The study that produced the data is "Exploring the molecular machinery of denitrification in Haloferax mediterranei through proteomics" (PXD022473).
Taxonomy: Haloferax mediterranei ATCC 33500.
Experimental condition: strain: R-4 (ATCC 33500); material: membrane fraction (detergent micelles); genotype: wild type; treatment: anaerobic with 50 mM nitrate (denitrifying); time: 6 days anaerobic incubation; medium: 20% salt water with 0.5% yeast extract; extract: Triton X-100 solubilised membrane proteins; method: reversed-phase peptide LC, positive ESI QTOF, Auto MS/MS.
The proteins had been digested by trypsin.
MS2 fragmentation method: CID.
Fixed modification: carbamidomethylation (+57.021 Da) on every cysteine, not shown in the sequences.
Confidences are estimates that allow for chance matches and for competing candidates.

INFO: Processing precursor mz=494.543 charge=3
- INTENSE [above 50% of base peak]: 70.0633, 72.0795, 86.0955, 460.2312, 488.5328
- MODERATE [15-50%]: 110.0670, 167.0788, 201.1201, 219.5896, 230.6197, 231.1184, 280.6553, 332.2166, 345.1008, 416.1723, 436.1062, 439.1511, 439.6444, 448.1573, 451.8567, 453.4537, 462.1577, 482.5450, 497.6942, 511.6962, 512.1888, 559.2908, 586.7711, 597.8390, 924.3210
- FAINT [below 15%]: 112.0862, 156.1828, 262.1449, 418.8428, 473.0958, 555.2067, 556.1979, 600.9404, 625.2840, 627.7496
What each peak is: no ion series assigned
ID: none found